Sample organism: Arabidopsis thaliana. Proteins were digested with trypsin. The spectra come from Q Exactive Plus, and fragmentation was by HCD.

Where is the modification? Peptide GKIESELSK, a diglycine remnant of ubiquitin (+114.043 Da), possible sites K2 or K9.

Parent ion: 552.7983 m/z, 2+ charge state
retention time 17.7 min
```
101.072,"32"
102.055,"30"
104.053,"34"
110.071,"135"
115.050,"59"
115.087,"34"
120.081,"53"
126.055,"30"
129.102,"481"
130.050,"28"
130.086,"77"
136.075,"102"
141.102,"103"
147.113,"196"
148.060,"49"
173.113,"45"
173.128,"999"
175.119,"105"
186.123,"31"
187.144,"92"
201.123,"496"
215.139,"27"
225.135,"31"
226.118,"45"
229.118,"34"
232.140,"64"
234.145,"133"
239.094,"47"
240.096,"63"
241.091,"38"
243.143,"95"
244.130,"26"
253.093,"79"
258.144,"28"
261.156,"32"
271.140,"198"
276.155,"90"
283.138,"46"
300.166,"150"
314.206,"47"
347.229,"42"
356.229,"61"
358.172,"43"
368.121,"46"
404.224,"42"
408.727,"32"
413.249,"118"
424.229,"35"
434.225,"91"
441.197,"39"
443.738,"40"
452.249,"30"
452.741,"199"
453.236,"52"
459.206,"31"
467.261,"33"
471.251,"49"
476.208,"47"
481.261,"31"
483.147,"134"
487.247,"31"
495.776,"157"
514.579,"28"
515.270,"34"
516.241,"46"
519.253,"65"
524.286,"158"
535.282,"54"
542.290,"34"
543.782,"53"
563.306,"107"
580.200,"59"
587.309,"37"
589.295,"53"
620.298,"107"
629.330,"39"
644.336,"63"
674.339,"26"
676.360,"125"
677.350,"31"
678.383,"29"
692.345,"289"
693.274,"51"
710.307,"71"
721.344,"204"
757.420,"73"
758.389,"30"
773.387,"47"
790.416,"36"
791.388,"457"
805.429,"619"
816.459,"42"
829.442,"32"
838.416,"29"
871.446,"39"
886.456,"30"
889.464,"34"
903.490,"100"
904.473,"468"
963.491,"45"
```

Agreement with y1 at 147.113, y6 at 692.345 and y7 at 805.429 is found for K2 but not for K9. Modification site K2, peptide GK[+114.0429]IESELSK.

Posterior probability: 99%
Ions assigned: 805.429: y7, 129.102: y1-H2O, 692.345: y6, 147.113: y1, 524.286: y8++, 300.166: b2, 234.145: y2, 413.249: b3, 563.306: y5, 130.086: y1-NH3, 283.138: b2-NH3, 347.229: y3, 871.446: b7, 629.330: b5, 542.290: b4, 459.206: int. IESE, 102.055: imm. E, 674.339: y6-H2O